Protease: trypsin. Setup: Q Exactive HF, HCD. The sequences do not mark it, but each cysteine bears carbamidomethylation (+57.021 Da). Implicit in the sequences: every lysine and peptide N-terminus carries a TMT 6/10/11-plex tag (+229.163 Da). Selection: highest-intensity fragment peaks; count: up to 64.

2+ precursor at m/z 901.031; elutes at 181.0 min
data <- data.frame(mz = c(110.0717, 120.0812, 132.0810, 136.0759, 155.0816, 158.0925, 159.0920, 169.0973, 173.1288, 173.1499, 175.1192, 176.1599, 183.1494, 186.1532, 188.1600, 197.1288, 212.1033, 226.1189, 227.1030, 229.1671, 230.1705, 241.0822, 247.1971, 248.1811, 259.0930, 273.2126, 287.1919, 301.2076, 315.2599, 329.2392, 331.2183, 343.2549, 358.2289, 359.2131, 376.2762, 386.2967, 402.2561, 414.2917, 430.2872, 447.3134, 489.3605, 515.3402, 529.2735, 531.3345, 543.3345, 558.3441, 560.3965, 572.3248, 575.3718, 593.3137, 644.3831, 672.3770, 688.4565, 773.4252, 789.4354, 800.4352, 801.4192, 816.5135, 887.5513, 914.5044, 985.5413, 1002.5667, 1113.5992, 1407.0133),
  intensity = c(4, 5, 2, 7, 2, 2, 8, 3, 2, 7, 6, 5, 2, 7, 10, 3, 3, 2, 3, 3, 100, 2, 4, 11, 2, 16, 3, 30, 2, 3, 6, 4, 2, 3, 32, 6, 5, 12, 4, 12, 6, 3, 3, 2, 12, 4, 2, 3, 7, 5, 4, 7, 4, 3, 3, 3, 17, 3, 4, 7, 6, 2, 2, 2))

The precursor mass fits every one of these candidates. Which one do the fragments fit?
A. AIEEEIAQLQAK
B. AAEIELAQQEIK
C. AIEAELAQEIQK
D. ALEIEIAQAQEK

AIEEEIAQLQAK (A). b and y ions matched in the spectrum: 14 for A, 3 for B, 4 for C and 4 for D.

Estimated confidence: near certain, 99%
Fragment matches: 230.1705: cleaved tag, 376.2762: y1, 301.2076: b1, 801.4192: b5, 273.2126: a1, 414.2917: b2, 543.3345: b3, 447.3134: y2, 672.3770: b4, 914.5044: b6, 575.3718: y3, 985.5413: b7, 386.2967: a2, 887.5513: y6, 558.3441: y3-NH3, 644.3831: a4, 688.4565: y4, 430.2872: y2-NH3, 515.3402: a3, 773.4252: a5, 816.5135: y5, 1113.5992: b8, 259.0930: EE internal, 241.0822: EE-H2O internal